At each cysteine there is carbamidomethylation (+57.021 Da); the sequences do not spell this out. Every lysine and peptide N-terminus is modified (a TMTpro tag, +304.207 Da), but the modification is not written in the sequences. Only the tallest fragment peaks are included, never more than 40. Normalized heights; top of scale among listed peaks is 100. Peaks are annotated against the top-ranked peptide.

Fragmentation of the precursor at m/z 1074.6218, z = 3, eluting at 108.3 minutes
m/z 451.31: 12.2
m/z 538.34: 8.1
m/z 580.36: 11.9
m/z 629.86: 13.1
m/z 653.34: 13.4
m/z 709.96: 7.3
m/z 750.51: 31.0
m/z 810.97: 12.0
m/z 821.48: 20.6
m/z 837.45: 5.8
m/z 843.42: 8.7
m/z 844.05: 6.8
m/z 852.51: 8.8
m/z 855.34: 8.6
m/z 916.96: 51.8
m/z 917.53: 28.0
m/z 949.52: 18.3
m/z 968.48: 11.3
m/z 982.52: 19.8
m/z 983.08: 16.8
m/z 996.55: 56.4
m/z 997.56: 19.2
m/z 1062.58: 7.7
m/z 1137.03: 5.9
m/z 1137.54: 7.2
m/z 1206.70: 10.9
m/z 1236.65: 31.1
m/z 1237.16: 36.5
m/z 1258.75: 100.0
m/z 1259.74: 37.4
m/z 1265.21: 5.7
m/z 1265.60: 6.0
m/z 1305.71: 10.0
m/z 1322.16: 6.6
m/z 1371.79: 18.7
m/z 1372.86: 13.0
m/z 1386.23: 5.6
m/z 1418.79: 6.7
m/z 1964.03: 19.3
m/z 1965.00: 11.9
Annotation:
* 1258.75 = y9
* 996.55 = b7
* 916.96 = b15-H2O^2
* 1259.74 = y9 13C
* 1237.16 = b21^2
* 750.51 = y4
* 821.48 = y5
* 982.52 = b16^2
* 1964.03 = b16
* 997.56 = b7 13C
* 1371.79 = y10
* 949.52 = y6
* 653.34 = b10^2
* 629.86 = y9^2
* 1372.86 = y10 13C
* 451.31 = y1
* 810.97 = b13^2
* 1965.00 = b16 13C
* 580.36 = y2
* 968.48 = a7
* 1206.70 = b9
* 1305.71 = b10
* 852.51 = b14-H2O^2
* 1062.58 = y7
* 709.96 = b11^2
* 1137.54 = b19^2
* 1418.79 = b11
* 1322.16 = b23^2
* 1265.60 = b22^2
Possible identities:
1. FATASTLPIVLDSTELPVLQAGLEK 99%
Modified residues: only the fixed ones; Mass error: -0.6 ppm; Backbone bonds with an ion: 14 of 24; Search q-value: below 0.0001; Protein's organism: Streptomyces formicae

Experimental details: Taxon: Streptomyces formicae. Experimental condition: material: whole-cell biomass; medium: SFM agar; time: 5 days growth. Cleavage enzyme: trypsin. Data were collected with CID fragmentation on Orbitrap Eclipse. Fragment masses are of low resolution, good to about 0.5 m/z.